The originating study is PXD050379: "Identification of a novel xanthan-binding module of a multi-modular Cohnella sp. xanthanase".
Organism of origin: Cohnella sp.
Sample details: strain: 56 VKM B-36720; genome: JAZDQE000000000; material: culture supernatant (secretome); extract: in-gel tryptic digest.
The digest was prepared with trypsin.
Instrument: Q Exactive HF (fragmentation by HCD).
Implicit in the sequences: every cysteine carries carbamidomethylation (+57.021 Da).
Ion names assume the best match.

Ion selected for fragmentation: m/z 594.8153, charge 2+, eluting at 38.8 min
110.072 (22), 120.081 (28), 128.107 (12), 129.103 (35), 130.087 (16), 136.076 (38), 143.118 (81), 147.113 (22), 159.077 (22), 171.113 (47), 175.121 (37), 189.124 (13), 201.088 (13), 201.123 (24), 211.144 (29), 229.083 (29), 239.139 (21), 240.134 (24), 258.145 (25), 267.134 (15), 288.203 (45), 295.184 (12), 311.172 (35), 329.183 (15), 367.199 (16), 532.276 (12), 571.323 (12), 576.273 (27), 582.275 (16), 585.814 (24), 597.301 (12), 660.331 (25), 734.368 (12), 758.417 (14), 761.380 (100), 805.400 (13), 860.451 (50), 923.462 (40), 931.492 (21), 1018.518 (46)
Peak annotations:
m/z 761.380: y_6
m/z 143.118: a_2
m/z 860.451: y_7
m/z 171.113: b_2
m/z 1018.518: y_9
m/z 288.203: y_2
m/z 175.121: y_1
m/z 311.172: b_4-H2O
m/z 258.145: b_3
m/z 660.331: y_5
m/z 585.814: precursor-H2O++
m/z 201.123: int(IS)
m/z 240.134: b_3-H2O
m/z 159.077: int(SA)
m/z 931.492: y_8
m/z 329.183: b_4
m/z 532.276: y_4
Assignment: GISAVTQEDIR
ID confidence: very strong, 99%
Molecular formula: C49H85N15O19
Calculated monoisotopic mass: 1187.6146 Da
Precursor mass error: +1.2 ppm
Backbone bonds with an ion: 8 of 10
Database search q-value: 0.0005
Observed mass: 1187.616 Da